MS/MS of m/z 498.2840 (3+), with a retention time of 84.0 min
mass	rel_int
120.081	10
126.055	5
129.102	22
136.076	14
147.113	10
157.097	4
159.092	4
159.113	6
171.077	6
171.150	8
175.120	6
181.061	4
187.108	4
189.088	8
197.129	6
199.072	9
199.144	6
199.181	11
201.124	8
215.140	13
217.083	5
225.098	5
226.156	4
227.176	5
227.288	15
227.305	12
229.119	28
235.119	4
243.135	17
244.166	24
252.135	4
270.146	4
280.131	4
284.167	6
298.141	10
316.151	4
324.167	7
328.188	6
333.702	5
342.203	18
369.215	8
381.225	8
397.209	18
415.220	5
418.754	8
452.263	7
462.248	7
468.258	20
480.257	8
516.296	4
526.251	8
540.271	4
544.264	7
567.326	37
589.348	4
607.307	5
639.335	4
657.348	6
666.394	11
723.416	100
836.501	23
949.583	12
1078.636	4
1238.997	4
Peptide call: ESVVELIGVVSHPK
Confidence: 99%
Modified residues: none
Elemental formula: C67H113N17O21
Theoretical neutral mass: 1491.8297 Da
Mass error: +0.3 ppm
Share of listed intensity explained: 79%
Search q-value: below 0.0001
Observed mass: 1491.830 Da
Peak assignments: 129.10: y1-H2O, 147.11: y1, 157.10: internal-GV, 159.11: internal-SV-CO, 171.15: internal-VV-CO, 187.11: internal-SV, 189.09: a2, 199.07: b2-H2O, 199.14: internal-VV, 199.18: internal-LI-CO, 201.12: internal-VE-CO, 215.14: internal-EL-CO, 217.08: b2, 225.10: internal-SH, 226.16: y2-H2O, 227.18: internal-LI, 229.12: internal-VE, 235.12: internal-HP, 243.14: internal-EL, 244.17: y2, 284.17: y5++, 298.14: b3-H2O, 316.15: b3, 324.17: internal-VSH, 328.19: internal-VVE, 333.70: y6++, 342.20: internal-VEL, 381.23: y3, 397.21: b4-H2O, 415.22: b4, 418.75: y8++, 468.26: y4, 526.25: b5-H2O, 544.26: b5, 567.33: y5, 589.35: y11++, 639.34: b6-H2O, 657.35: b6, 666.39: y6, 723.42: y7, 836.50: y8, 949.58: y9, 1078.64: y10

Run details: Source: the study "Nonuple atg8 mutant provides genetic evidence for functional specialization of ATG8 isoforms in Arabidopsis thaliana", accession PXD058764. The origin of the sample is Arabidopsis thaliana. Sample conditions: strain: Col-0; material: seedlings, 7-day-old; extract: streptavidin pull-down of biotinylated proteins, on-bead trypsin digest. Enzymatic digestion was performed using trypsin. How were the spectra acquired? On Orbitrap Exploris 480, using HCD.